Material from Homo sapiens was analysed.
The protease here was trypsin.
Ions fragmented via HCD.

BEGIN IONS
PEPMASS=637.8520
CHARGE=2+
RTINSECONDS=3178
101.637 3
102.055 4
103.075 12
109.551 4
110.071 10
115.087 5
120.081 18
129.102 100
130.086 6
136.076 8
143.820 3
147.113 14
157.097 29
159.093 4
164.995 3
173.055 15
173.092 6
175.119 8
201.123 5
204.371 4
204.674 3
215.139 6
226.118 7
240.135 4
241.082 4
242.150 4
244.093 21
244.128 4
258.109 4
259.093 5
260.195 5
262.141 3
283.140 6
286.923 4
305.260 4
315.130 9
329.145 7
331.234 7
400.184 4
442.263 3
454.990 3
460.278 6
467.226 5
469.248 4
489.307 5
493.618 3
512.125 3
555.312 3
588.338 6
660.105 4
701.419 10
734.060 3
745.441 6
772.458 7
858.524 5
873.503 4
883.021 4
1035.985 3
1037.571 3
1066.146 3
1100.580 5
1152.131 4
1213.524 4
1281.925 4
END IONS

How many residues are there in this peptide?
Length: 12 residues.

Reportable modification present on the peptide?
Yes, specifically carbamylation on the N-terminus.

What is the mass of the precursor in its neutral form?
With 1.00728 as the proton mass, (m/z − 1.00728) × 2 = 1273.689 Da.

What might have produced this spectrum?
(carb)-ISGTTALQEALK (confidence 99%)

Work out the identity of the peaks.
imm(E) = 102.055, a1 = 129.102, y1-NH3 = 130.086, y1 = 147.113, b1 = 157.097, int TA = 173.092, b2-H2O = 226.118, int LQ = 242.150, b2 = 244.128, int QE = 258.109, y2 = 260.195, b3-H2O = 283.140, int QEA = 329.145, y3 = 331.234, y4-H2O = 442.263, y4 = 460.278, y5 = 588.338, y6 = 701.419, y7 = 772.458, y8 = 873.503

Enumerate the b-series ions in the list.
b1 and b2.

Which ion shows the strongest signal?
For m/z 129.102, the assignment is a1: the first residue (I), charge 1+, minus CO.

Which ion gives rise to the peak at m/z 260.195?
Peak m/z 260.195 -> y2: the last 2 residues (LK), charge 1+.

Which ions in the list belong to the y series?
y1, y2, y3, y4, y5, y6, y7 and y8.